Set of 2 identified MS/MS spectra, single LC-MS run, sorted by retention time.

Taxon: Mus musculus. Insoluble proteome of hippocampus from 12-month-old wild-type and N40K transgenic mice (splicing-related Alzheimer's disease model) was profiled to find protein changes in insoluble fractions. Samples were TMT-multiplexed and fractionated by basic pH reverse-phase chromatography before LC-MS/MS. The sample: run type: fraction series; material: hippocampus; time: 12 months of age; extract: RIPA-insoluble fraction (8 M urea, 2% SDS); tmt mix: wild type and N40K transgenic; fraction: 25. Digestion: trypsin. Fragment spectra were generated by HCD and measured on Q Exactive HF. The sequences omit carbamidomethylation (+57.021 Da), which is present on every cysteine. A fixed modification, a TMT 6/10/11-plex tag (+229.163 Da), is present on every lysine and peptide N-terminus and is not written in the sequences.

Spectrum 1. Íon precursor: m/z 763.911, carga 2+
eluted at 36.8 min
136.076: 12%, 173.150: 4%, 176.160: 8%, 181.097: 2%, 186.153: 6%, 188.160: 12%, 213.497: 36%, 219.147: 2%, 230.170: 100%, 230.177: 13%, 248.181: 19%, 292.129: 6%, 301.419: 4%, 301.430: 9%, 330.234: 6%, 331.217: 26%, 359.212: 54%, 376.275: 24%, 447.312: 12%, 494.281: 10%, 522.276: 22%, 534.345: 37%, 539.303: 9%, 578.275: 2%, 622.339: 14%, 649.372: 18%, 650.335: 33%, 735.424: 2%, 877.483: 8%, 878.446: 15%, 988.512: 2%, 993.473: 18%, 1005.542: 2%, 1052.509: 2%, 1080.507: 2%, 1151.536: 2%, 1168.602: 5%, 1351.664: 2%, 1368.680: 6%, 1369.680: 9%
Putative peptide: EYQLN(deam)DSAK
Chance of being right: 99%
Modifications: deamidation on N5
Peak identities: {"Imm-Y": 136.08, "cleaved tag": 230.17, "int(YQ)": 292.13, "a1": 331.22, "b1": 359.21, "y1": 376.28, "y2": 447.31, "a2": 494.28, "b2": 522.28, "y3": 534.35, "a3": 622.34, "y4": 649.37, "b3": 650.34, "y6": 877.48, "b5": 878.45, "y7-NH3": 988.51, "b6": 993.47, "y7": 1005.54, "a7": 1052.51, "b7": 1080.51, "b8": 1151.54, "y8": 1168.60}

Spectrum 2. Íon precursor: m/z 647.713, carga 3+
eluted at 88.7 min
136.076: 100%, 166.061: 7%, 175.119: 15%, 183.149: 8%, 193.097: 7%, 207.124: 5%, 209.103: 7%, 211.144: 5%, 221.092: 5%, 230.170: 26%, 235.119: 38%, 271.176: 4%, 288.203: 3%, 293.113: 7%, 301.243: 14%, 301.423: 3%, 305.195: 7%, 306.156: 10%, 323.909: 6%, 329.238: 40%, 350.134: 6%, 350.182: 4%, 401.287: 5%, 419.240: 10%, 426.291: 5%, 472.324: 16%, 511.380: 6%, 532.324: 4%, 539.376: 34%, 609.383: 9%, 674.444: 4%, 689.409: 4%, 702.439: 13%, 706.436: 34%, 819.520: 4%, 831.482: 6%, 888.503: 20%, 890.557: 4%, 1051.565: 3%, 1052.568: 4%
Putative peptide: VPIYEGYALPHAILR
Chance of being right: 99%
Modifications: only the fixed ones
Peak identities: {"Imm-Y": 136.08, "y1": 175.12, "int(PI-CO)": 183.15, "int(GY-CO)": 193.10, "int(PH-CO)": 207.12, "int(HA)": 209.10, "int(PI)": 211.14, "int(GY)": 221.09, "cleaved tag": 230.17, "int(PH)": 235.12, "y2-NH3": 271.18, "y2": 288.20, "int(YE)": 293.11, "a1": 301.24, "y5++": 305.20, "int(PHA)": 306.16, "b1": 329.24, "int(YEG)": 350.13, "y3": 401.29, "int(ALPH)": 419.24, "b2": 426.29, "y4": 472.32, "a3": 511.38, "int(PHAIL)": 532.32, "b3": 539.38, "y5": 609.38, "a4": 674.44, "y6-NH3": 689.41, "b4": 702.44, "y6": 706.44, "y7": 819.52, "b5": 831.48, "b6": 888.50, "y8": 890.56, "b7": 1051.57, "b7 iso1": 1052.57}